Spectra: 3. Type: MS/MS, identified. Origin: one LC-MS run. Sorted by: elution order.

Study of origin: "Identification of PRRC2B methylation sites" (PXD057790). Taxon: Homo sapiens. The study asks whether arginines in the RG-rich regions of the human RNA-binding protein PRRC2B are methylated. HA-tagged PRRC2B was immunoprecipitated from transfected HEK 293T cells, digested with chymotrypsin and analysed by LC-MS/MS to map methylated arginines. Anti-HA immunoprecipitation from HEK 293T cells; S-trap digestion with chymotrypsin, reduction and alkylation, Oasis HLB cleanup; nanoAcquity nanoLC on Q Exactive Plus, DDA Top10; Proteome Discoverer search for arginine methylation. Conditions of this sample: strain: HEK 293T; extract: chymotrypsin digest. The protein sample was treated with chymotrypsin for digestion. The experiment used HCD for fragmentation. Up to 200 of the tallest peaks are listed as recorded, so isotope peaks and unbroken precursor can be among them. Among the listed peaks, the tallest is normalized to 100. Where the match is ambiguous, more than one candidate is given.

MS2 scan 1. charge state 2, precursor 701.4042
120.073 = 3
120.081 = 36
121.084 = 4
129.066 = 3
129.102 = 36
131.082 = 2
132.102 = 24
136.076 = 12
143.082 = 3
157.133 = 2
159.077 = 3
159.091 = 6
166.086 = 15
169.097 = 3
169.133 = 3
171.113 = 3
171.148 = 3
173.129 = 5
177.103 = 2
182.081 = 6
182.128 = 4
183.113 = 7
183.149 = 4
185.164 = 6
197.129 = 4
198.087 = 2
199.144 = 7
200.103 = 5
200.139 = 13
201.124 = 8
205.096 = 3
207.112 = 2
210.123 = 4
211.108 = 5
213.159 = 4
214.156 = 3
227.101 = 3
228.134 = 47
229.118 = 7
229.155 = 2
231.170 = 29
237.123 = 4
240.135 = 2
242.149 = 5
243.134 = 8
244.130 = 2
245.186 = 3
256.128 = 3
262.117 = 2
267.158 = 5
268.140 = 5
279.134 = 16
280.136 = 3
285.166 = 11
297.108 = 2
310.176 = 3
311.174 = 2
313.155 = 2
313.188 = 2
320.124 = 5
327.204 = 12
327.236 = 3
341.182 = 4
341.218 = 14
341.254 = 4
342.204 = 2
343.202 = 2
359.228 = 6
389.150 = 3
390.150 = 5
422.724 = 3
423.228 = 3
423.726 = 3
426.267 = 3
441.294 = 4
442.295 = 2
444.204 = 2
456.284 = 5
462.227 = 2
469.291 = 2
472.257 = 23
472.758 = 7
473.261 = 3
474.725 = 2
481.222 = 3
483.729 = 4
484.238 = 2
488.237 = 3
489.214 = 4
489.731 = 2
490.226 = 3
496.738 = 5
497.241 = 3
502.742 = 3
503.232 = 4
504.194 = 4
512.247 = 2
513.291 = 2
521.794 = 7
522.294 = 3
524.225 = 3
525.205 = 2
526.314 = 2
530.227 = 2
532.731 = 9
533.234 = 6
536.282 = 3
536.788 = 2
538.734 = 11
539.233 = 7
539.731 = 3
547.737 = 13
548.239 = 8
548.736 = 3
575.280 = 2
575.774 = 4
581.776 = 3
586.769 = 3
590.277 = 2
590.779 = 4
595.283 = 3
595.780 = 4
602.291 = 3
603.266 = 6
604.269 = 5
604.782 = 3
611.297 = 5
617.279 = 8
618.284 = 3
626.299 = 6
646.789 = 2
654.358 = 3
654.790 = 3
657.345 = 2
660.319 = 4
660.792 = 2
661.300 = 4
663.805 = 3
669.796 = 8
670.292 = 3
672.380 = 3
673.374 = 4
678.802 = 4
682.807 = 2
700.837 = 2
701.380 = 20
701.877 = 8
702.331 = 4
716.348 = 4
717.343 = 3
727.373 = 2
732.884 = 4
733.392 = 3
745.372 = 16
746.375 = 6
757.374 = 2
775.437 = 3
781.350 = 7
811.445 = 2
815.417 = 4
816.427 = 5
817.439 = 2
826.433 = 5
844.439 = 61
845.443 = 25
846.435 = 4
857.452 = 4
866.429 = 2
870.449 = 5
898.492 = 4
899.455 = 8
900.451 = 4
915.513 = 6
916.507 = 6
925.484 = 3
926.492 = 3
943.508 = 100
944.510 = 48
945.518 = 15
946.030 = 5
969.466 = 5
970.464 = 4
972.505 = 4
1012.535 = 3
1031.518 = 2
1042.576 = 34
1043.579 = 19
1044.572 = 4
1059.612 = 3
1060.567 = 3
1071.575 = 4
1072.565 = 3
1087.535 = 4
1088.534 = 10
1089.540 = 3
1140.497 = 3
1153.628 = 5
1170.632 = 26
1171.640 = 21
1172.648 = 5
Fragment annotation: 132.102 y1 +L; 231.170 y2 +V; 359.228 y3 +Q; 341.254 b3 +KVI; 456.284 b4 +D; 745.372 b7 +SSD; 844.439 b8 +V; 422.724 b8^2; 943.508 b9 +V; 472.257 b9^2; 1042.576 b10 +V; 521.794 b10^2; 1170.632 b11 +Q; 213.159 y2-H2O; 341.218 y3-H2O; 342.204 y3-NH3; 826.433 b8-H2O; 915.513 a9; 327.204 int. VVQ; 423.228 b8^2+i; 423.726 b8^2+2i; 472.758 b9^2+i; 473.261 b9^2+2i; 522.294 b10^2+i; 746.375 b7+i; 845.443 b8+i; 944.510 b9+i; 945.518 b9+2i; 1043.579 b10+i; 1171.640 b11+i; 1172.648 b11+2i
Peptide matches: {"KVIDSSDVVVQVL via the M+1 peak": "very strong, 99%"}
Molecular formula: C62H109N15O21

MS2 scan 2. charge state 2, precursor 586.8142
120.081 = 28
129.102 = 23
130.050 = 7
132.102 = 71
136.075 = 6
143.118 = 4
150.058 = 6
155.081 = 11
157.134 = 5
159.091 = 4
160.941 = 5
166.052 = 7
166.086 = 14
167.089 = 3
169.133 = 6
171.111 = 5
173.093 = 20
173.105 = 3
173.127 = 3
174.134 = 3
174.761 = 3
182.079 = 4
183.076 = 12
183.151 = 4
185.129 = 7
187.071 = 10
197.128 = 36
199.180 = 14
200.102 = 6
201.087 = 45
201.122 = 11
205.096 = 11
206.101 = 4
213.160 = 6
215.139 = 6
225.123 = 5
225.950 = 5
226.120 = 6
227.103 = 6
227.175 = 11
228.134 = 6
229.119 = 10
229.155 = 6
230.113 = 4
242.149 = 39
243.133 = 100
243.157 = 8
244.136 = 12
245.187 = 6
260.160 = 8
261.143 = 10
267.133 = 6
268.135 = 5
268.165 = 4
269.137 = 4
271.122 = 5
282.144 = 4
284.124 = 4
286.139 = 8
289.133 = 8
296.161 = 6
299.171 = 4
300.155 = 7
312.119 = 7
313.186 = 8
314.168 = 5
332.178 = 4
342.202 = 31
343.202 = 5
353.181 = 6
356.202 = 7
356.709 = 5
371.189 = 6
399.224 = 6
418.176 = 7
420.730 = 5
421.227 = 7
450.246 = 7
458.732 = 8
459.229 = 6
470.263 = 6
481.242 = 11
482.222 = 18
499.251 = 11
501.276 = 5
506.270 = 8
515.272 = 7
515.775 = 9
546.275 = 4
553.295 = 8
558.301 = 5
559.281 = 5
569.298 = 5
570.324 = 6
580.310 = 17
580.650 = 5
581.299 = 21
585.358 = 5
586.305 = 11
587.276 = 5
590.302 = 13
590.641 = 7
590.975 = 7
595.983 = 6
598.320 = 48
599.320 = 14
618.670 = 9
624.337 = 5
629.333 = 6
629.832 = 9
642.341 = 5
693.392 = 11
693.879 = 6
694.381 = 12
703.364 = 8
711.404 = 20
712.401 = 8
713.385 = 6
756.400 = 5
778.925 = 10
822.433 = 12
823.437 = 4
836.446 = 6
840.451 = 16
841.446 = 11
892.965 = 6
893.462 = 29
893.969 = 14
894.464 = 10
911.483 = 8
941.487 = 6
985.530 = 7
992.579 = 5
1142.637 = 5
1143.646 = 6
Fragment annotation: 132.102 y1 +L; 261.143 y2 +E; 332.178 y3 +A; 200.102 b2 +QA; 313.186 b3 +L; 499.251 b5 +GE; 598.320 b6 +V; 711.404 b7 +I; 840.451 b8 +E; 911.483 b9 +A; 243.133 y2-H2O; 314.168 y3-H2O; 183.076 b2-NH3; 296.161 b3-NH3; 353.181 b4-NH3; 481.242 b5-H2O; 482.222 b5-NH3; 580.310 b6-H2O; 581.299 b6-NH3; 693.392 b7-H2O; 694.381 b7-NH3; 822.433 b8-H2O; 570.324 a6; 242.149 int. ALG; 282.144 int. LGE-H2O; 286.139 int. GEV; 300.155 int. LGE; 342.202 int. EVI; 371.189 int. ALGE; 399.224 int. LGEV; 244.136 y2-H2O+i; 343.202 int. EVI+i; 599.320 b6+i; 712.401 b7+i; 823.437 b8-H2O+i
Peptide matches: {"QALGEVIEAEL via the M+1 peak": "very strong, 99%"}
Molecular formula: C51H86N12O19

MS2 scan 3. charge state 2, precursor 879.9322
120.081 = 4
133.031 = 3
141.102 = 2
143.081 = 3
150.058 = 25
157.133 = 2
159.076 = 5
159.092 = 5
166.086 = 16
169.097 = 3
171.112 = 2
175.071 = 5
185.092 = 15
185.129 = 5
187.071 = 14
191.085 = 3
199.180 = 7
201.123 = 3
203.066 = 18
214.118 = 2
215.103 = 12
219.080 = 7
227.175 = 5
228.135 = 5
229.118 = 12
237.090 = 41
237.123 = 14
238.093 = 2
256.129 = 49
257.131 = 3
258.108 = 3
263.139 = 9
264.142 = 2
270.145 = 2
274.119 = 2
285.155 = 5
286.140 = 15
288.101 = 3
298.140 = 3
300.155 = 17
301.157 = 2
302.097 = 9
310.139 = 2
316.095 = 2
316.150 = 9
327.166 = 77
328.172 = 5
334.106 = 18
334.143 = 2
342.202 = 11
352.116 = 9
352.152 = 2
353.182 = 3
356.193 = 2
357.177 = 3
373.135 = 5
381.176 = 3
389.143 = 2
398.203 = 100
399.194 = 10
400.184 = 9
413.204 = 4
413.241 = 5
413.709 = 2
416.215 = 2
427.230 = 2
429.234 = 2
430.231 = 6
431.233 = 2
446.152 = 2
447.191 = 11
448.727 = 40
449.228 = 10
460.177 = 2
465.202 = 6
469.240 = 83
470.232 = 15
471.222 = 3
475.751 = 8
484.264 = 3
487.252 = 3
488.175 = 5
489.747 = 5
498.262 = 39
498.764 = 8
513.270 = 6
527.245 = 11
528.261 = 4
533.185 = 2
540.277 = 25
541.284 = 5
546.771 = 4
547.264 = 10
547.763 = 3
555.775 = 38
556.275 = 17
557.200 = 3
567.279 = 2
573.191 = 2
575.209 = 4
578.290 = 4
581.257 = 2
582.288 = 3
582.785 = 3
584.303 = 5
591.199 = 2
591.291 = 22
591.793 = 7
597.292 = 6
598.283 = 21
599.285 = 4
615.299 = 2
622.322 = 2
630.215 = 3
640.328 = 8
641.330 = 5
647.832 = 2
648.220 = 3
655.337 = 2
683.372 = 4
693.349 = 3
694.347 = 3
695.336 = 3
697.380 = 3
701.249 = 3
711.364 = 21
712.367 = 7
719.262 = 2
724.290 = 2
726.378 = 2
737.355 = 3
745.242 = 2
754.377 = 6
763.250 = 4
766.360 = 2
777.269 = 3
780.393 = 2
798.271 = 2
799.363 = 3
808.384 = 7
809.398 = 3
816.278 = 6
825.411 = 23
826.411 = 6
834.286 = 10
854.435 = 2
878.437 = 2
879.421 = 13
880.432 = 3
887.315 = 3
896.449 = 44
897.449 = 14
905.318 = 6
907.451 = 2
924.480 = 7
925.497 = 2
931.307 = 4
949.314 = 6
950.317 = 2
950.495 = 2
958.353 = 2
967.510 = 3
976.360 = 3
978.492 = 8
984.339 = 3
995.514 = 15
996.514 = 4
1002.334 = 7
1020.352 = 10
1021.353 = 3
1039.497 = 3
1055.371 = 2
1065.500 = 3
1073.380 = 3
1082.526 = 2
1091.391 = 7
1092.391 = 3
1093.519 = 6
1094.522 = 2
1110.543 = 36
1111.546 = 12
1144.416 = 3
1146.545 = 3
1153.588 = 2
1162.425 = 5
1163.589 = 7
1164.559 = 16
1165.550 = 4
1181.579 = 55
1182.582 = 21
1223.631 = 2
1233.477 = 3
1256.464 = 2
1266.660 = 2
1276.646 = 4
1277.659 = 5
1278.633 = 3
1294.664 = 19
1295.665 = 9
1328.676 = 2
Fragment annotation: 150.058 y1 +M; 237.090 y2 +S; 352.116 y3 +D; 465.202 y4 +I; 578.290 y5 +L; 169.097 b2 +AP; 270.145 b3 +T; 598.283 b6 +EAQ; 711.364 b7 +L; 825.411 b8 +N; 896.449 b9 +A; 995.514 b10 +V; 1110.543 b11 +D; 1181.579 b12 +A; 1294.664 b13 +L; 219.080 y2-H2O; 334.106 y3-H2O; 447.191 y4-H2O; 381.176 b4-H2O; 581.257 b6-NH3; 693.349 b7-H2O; 808.384 b8-NH3; 978.492 b10-NH3; 1093.519 b11-NH3; 1164.559 b12-NH3; 1276.646 b13-H2O; 141.102 a2; 683.372 a7; 1153.588 a12; 285.155 int. NAV; 286.140 int. AVD; 298.140 int. IDS-H2O; 300.155 int. DAL; 316.150 int. IDS; 342.202 int. LID; 356.193 int. QLN; 357.177 int. AVDA; 400.184 int. NAVD; 413.241 int. DALI; 427.230 int. AQLN; 429.234 int. LIDS; 527.245 int. PTEAQ; 640.328 int. PTEAQL; 238.093 y2+i; 301.157 int. DAL+i; 599.285 b6+i; 641.330 int. PTEAQL+i; 694.347 b7-H2O+i; 712.367 b7+i; 826.411 b8+i; 897.449 b9+i; 996.514 b10+i; 1094.522 b11-NH3+i; 1111.546 b11+i; 1182.582 b12+i; 1277.659 b13-H2O+i; 1295.665 b13+i
Peptide matches: {"APTEAQLNAVDALIDSM": "strong, 95%"}
Molecular formula: C74H123N19O28S